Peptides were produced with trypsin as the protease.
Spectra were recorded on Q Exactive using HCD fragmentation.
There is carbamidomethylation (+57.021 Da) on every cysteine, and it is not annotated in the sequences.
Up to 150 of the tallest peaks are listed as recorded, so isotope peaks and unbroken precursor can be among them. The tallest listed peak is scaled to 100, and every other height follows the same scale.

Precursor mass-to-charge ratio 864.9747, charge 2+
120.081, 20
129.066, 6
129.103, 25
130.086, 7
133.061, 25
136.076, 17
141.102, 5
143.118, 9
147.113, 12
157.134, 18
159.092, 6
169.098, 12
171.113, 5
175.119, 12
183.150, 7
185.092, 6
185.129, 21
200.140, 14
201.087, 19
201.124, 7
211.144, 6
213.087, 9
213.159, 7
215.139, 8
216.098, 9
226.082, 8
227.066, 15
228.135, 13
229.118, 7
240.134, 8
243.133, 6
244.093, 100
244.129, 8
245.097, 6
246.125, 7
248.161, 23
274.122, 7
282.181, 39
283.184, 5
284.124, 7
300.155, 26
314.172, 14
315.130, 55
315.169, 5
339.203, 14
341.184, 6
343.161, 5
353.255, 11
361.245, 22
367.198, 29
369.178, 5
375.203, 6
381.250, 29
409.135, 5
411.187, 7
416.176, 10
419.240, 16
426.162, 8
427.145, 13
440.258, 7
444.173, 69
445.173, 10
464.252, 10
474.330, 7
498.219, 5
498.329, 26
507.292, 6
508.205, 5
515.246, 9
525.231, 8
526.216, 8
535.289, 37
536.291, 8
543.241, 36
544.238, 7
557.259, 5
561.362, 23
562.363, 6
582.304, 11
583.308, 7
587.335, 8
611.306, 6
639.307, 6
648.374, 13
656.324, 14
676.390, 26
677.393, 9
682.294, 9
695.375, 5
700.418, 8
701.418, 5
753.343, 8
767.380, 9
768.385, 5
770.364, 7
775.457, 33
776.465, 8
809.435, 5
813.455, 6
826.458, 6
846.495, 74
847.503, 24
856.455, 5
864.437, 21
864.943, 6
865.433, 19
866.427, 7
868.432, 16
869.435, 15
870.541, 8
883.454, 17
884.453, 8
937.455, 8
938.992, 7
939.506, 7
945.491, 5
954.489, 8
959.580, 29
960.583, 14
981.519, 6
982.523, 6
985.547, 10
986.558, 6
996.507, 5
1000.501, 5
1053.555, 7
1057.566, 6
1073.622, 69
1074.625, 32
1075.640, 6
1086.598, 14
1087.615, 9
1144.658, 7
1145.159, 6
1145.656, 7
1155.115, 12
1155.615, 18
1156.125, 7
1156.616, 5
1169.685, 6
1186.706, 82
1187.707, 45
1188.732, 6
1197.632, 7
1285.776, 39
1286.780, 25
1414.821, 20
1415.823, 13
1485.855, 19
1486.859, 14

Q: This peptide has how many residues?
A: Peptide length = 16 residues.

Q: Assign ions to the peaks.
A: 244.09 = b2+, 1186.71 = y11+, 846.50 = y8+, 444.17 = b4+, 1073.62 = y10+, 315.13 = b3+, 1187.71 = y11+ M+1, 1285.78 = y12+, 543.24 = b5+, 775.46 = y7+, 1074.63 = y10+ M+1, 959.58 = y9+, 676.39 = y6+, 300.16 = internal AEV, 1286.78 = y12+ M+1, 129.10 = y1-H2O+, 847.50 = y8+ M+1, 561.36 = y5+, 248.16 = y2+, 361.25 = y3+, 185.13 = internal LA, 1414.82 = y13+, 201.09 = internal AE, 1485.86 = y14+, 157.13 = internal LA-CO, 883.45 = b8+, 227.07 = b2-NH3+, 200.14 = internal LN-CO, 1486.86 = y14+ M+1, 960.58 = y9+ M+1, 656.32 = b6+, 1415.82 = y13+ M+1, 427.15 = b4-NH3+, 228.14 = internal LN, 147.11 = y1+, 416.18 = a4+, 445.17 = b4+ M+1, 143.12 = internal AV-CO, 216.10 = a2+, 677.39 = y6+ M+1, 515.25 = a5+, 226.08 = b2-H2O+, 776.47 = y7+ M+1, 215.14 = internal IT, 525.23 = b5-H2O+, 526.22 = b5-NH3+, 937.46 = b9-NH3+, 954.49 = b9+, 426.16 = b4-H2O+, 884.45 = b8+ M+1, 753.34 = b7-NH3+, 1053.56 = b10+, 770.36 = b7+, 229.12 = internal EV, 130.09 = y1-NH3+, 474.33 = y4+, 201.12 = internal SI, 213.16 = internal VL, 245.10 = b2+ M+1, 1169.69 = y11-NH3+, 562.36 = y5+ M+1, 856.46 = parent-NH3++, 171.11 = internal AV

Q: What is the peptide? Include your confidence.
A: DQAEVLNLAVDSIITK - 0.99

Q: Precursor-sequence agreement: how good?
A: Calculation gives m/z 864.9725, hence an error of +2.5 ppm.